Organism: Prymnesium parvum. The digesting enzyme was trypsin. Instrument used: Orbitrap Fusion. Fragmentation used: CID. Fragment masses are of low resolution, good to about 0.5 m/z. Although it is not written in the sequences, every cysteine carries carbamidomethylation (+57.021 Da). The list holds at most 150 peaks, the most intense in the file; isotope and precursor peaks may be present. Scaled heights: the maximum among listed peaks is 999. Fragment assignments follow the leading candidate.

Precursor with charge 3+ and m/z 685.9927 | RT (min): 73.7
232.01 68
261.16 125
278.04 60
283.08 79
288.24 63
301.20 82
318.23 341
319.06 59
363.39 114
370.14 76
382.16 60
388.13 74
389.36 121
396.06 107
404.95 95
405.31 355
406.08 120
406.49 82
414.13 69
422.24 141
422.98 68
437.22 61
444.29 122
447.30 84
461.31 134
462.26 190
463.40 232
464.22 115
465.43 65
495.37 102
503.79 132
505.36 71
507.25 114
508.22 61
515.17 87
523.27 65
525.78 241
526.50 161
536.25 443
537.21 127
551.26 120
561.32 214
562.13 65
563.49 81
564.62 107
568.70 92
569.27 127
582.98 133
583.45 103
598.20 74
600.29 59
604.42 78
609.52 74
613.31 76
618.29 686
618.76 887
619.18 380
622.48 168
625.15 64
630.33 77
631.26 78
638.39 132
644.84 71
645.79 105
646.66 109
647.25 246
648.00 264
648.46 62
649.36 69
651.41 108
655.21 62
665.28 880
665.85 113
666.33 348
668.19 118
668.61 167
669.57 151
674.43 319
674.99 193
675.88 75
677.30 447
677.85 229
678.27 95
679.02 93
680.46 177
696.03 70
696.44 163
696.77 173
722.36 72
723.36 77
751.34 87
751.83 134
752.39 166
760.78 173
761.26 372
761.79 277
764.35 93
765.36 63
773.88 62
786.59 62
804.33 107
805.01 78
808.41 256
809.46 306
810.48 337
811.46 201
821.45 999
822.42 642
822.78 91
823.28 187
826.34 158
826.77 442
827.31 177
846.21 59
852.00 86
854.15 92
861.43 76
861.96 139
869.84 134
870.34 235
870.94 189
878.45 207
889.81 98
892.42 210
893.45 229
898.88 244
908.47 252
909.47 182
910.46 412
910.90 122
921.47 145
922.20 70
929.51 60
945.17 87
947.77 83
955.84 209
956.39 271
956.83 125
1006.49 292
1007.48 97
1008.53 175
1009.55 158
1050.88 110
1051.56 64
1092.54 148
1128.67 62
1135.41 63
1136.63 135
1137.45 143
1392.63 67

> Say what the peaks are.
261.16 y2, 301.20 y3-NH3, 318.23 y3, 404.95 b8^2+, 405.31 y4, 422.24 b4, 461.31 b9^2+, 503.79 y10^2+, 505.36 b5-H2O, 523.27 b5, 525.78 b10^2+, 536.25 y5, 537.21 y5 isotope, 582.98 b11^2+, 618.76 b12^2+, 665.28 y6, 696.44 b14^2+, 723.36 a7, 751.34 b7, 761.26 b15^2+, 764.35 y7, 808.41 b8, 821.45 y8, 822.42 y8 isotope, 826.77 b16^2+, 869.84 b17^2+, 892.42 y9, 921.47 b9, 1006.49 y10, 1007.48 y10 isotope, 1135.41 y11

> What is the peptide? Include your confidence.
HANVTDLGLENAGVEMSGNK, probability 99%

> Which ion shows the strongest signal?
That peak, m/z 821.45, is y8: the last 8 residues (GVEMSGNK), charge 1+.

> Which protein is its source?
Glutathione-disulfide reductase (AB1Y20_006592, A0AB34J089), residues 293 to 312.

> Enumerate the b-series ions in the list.
b4, b5, b7, b8, b9, b10, b11, b12, b14, b15, b16 and b17.

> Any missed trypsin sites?
Zero.